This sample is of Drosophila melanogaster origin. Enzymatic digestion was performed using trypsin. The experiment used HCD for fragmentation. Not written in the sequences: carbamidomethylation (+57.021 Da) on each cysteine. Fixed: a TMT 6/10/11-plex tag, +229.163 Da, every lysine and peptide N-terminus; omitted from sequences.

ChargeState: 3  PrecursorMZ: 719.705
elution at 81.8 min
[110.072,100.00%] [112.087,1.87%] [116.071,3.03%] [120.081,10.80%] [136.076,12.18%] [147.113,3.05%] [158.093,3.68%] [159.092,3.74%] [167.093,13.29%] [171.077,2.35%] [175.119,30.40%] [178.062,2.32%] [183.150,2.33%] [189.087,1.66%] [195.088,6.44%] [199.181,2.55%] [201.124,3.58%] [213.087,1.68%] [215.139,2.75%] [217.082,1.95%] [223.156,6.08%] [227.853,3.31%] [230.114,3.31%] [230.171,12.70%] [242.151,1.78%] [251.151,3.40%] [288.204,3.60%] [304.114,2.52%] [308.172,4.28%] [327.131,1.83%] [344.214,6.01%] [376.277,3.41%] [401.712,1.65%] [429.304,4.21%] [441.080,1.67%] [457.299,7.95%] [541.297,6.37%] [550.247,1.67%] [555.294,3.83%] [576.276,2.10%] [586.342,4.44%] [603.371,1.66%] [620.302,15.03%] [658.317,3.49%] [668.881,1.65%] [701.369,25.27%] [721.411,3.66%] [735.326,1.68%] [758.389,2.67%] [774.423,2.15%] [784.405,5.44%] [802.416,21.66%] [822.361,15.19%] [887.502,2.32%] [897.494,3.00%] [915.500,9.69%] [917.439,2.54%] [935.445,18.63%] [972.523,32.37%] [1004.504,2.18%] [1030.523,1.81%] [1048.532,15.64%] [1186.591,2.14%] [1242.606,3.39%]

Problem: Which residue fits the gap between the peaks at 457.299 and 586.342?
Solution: They sit 129.043 apart, and that matches glutamate (E) (residue mass 129.043).

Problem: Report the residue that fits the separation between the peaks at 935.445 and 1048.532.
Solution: It works out to 113.087, which fits leucine or isoleucine (L/I) (residue mass 113.084).

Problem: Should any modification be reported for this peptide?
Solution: The answer is no.

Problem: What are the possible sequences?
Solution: NIEDTLGHLLSDTQTDR 99%

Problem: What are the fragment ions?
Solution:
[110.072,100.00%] [imm. H] [112.087,1.87%] [imm. R-17] [116.071,3.03%] [n/a] [120.081,10.80%] [n/a] [136.076,12.18%] [n/a] [147.113,3.05%] [n/a] [158.093,3.68%] [y1-17] [159.092,3.74%] [n/a] [167.093,13.29%] [internal GH-28] [171.077,2.35%] [n/a] [175.119,30.40%] [y1] [178.062,2.32%] [n/a] [183.150,2.33%] [n/a] [189.087,1.66%] [internal DT-28] [195.088,6.44%] [internal GH] [199.181,2.55%] [n/a] [201.124,3.58%] [internal LS] [213.087,1.68%] [n/a] [215.139,2.75%] [internal TL] [217.082,1.95%] [internal DT] [223.156,6.08%] [internal HL-28] [227.853,3.31%] [n/a] [230.114,3.31%] [internal TQ] [230.171,12.70%] [intact tag] [242.151,1.78%] [n/a] [251.151,3.40%] [internal HL] [288.204,3.60%] [n/a] [304.114,2.52%] [internal SDT] [308.172,4.28%] [internal LGH] [327.131,1.83%] [n/a] [344.214,6.01%] [b1] [376.277,3.41%] [n/a] [401.712,1.65%] [n/a] [429.304,4.21%] [a2] [441.080,1.67%] [n/a] [457.299,7.95%] [b2] [541.297,6.37%] [n/a] [550.247,1.67%] [n/a] [555.294,3.83%] [b8(2+)] [576.276,2.10%] [n/a] [586.342,4.44%] [b3] [603.371,1.66%] [n/a] [620.302,15.03%] [y5] [658.317,3.49%] [n/a] [668.881,1.65%] [n/a] [701.369,25.27%] [b4] [721.411,3.66%] [n/a] [735.326,1.68%] [y6] [758.389,2.67%] [n/a] [774.423,2.15%] [a5] [784.405,5.44%] [b5-18] [802.416,21.66%] [b5] [822.361,15.19%] [y7] [887.502,2.32%] [a6] [897.494,3.00%] [b6-18] [915.500,9.69%] [b6] [917.439,2.54%] [y8-18] [935.445,18.63%] [y8] [972.523,32.37%] [b7] [1004.504,2.18%] [n/a] [1030.523,1.81%] [y9-18] [1048.532,15.64%] [y9] [1186.591,2.14%] [n/a] [1242.606,3.39%] [y11]

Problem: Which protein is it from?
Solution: Transcription factor kayak, isoforms A/B/F (kay, P21525), residues 259 to 275; the same sequence is also encoded elsewhere (other genes: 1).

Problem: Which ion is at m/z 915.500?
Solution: At m/z 915.500: b6, corresponding to the first 6 residues (NIEDTL), charge 1+.

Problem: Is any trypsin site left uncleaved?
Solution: None.